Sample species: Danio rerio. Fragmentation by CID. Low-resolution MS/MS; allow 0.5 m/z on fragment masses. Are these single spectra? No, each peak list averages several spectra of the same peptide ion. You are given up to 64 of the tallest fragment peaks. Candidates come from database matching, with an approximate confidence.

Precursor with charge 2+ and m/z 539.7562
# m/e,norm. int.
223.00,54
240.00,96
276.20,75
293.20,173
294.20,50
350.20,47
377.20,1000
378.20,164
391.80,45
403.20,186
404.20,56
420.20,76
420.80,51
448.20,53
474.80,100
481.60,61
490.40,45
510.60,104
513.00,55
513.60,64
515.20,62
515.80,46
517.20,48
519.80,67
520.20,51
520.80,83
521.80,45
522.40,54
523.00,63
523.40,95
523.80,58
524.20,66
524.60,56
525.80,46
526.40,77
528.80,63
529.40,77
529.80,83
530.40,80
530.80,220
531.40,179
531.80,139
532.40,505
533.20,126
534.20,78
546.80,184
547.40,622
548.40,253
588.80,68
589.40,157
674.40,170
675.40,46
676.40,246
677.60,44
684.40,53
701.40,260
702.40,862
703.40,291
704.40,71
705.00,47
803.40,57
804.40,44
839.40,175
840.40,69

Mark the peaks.
y(2)+ +EK = 276.20, y(3)+ +T = 377.20, y(4)+ +I = 490.40, y(5)+ +G = 547.40, y(6)+ +E = 676.40, y(7)+ +Y = 839.40, b(2)+ +Q(pyro)Q = 240.00, b(3)+ +Y = 403.20, b(4)+ +E = 532.40, b(5)+ +G = 589.40, b(6)+ +I = 702.40, b(7)+ +T = 803.40, y(5)-H2O+ = 529.40, b(2)-NH3+ = 223.00, b(4)-NH3+ = 515.20, b(6)-H2O+ = 684.40, a(6)+ = 674.40, p-H2O++ = 530.80, y(3)+ 13C = 378.20, b(3)+ 13C = 404.20, y(5)+ 13C = 548.40, y(6)+ 13C = 677.60, b(6)+ 13C = 703.40, y(7)+ 13C = 840.40

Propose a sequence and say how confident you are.
1. Q(pyro)QYEGITEK - 99%

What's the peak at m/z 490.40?
Ion y(4)+ is the peak at m/z 490.40: the last 4 residues (ITEK), charge 1+.

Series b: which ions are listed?
b2, b3, b4, b5, b6 and b7.

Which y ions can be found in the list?
y2, y3, y4, y5, y6 and y7.